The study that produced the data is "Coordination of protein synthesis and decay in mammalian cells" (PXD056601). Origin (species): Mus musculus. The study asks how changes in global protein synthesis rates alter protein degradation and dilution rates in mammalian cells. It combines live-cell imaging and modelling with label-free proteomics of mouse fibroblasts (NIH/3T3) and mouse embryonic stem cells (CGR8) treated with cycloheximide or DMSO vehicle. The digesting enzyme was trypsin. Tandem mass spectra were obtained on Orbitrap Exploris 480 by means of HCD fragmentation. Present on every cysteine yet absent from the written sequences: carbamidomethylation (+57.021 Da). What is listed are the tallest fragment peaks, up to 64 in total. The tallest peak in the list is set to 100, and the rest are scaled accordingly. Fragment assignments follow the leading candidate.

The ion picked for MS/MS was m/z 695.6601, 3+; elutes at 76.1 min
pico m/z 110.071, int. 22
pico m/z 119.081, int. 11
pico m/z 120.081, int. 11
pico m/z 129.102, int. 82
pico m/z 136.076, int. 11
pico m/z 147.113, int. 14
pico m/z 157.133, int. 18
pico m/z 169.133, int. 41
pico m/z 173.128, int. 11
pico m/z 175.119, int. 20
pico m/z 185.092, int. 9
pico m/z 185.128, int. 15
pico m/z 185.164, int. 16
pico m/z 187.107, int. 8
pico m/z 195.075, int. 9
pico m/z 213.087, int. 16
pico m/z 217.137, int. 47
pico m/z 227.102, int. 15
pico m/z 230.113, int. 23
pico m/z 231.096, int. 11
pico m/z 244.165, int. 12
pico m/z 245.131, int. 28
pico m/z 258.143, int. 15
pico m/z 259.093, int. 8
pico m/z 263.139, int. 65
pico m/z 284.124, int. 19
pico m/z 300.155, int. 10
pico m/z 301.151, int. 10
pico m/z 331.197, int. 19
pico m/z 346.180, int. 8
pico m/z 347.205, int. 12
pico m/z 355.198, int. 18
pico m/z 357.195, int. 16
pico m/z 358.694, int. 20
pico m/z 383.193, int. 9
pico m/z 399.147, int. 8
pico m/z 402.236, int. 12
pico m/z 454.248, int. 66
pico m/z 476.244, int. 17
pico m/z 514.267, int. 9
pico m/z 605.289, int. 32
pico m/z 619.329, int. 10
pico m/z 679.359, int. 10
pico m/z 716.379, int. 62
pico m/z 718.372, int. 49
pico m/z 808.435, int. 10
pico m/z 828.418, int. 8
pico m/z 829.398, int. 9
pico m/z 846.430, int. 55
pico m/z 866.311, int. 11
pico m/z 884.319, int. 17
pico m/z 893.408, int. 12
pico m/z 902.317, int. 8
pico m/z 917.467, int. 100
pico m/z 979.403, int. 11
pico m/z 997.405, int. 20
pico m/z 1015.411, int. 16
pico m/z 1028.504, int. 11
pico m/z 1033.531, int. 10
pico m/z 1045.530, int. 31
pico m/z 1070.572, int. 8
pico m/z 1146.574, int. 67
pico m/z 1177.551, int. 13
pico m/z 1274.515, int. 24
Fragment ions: 110.071 imm(H), 120.081 imm(F), 231.096 a2, 259.093 b2, 263.139 y2, 355.198 internal PEK, 357.195 internal PMK, 358.694 y6++, 399.147 b7-H2O++, 454.248 internal KPPM, 619.329 y5, 679.359 y12++, 716.379 y6, 884.319 b8-H2O, 902.317 b8, 997.405 b9-H2O, 1015.411 b9, 1070.572 y9
Sequences that fit:
1) EETACHSSLPEKPPMKPF 90%
Modified residues: only the fixed ones; Molecular formula: C91H141N23O29S2; Calculated mass: 2083.9707 Da; Precursor mass error: -5.9 ppm; Explained intensity: 28%; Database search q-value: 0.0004; Protein: Immunoglobulin-binding protein 1 (Igbp1, Q61249); Termini: one end was not made by the enzyme; Order not fixed by the main ion series: T3-H6, P10-K12, P14-K16, P17-F18